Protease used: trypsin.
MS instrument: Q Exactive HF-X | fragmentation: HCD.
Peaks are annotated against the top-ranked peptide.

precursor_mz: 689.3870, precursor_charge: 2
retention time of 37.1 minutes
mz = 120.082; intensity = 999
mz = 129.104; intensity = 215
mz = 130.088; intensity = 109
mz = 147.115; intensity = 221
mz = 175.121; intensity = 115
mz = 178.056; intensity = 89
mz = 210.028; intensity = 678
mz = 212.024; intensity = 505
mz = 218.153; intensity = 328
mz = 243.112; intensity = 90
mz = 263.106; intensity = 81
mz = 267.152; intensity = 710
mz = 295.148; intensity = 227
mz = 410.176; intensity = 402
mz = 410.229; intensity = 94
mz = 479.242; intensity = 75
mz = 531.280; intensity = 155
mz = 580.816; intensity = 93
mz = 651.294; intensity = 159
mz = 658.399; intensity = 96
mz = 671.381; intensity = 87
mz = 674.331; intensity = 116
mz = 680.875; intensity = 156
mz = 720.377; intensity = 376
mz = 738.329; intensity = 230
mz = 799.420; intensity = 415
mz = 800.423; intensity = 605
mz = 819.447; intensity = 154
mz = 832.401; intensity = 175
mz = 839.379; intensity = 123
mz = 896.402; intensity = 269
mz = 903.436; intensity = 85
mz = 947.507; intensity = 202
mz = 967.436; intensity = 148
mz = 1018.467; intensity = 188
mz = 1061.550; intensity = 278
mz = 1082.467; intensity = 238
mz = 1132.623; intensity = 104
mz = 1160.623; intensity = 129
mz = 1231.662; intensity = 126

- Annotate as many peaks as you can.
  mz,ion
720.377,b6
218.153,y2
1061.550,b9
147.115,y1
129.104,y1-H2O
947.507,b8
680.875,precursor-NH3^2
531.280,b9^2
819.447,b7
1160.623,b10
1231.662,b11
130.088,y1-NH3
1132.623,a10
658.399,y6
410.229,b7^2
580.816,b10^2

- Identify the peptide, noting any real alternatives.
  1) RITYADVQNVAK | secure
Further peaks fit a co-eluting peptide: FFDAGTSGGM(ox)SGAR, 2+, precursor 688.81. Ions: y1 175.121, b2 295.148, b3 410.176, y7 651.294, y8 738.329, y9 839.379, y10 896.402, y11 967.436, y12 1082.467